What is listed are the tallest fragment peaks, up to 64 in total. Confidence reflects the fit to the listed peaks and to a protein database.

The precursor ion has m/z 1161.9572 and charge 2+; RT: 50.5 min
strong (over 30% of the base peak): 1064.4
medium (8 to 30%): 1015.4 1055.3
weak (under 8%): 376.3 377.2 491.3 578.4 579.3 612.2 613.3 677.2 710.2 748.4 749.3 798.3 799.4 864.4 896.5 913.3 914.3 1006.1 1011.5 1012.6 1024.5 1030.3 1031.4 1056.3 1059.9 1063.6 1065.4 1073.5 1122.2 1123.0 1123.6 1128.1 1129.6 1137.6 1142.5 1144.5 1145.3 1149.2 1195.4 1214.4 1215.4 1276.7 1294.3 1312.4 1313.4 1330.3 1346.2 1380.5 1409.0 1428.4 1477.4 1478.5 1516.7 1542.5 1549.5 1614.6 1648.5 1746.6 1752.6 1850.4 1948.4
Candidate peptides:
1) [TMT6plex]-VVS[Phospho]DADDS[Phospho]DS[Phospho]DAVSDK[TMT6plex]	85%
Mods: a TMT 6/10/11-plex tag on the N-terminus, phosphorylation on S3, phosphorylation on S8, phosphorylation on S10 and a TMT 6/10/11-plex tag on K16
Formula: C79[13C]8H144N19[15N]2O46P3
Error: +0.1 ppm
Bond coverage: 8 of 15
Taxon: Homo sapiens
Assignments: 376.3 y1 +K[TMT6plex]; 491.3 y2 +D; 578.4 y3 +S; 748.4 y5 +AV; 1030.3 y7 +S[Phospho]D; 1312.4 y9 +S[Phospho]D; 710.2 b4; 896.5 b6 +AD; 1011.5 b7 +D; 612.2 b4-H3PO4; 798.3 b6-H3PO4; 913.3 b7-H3PO4; 1195.4 b9-H3PO4; 1477.4 b11-H3PO4; 579.3 y3 isotope; 749.3 y5 isotope; 1012.6 b7 isotope

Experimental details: The sample analysed here came from Homo sapiens. The protease here was trypsin. Fragmentation by CID; spectra measured on Orbitrap Fusion Lumos. Fragment tolerance: 0.5 m/z.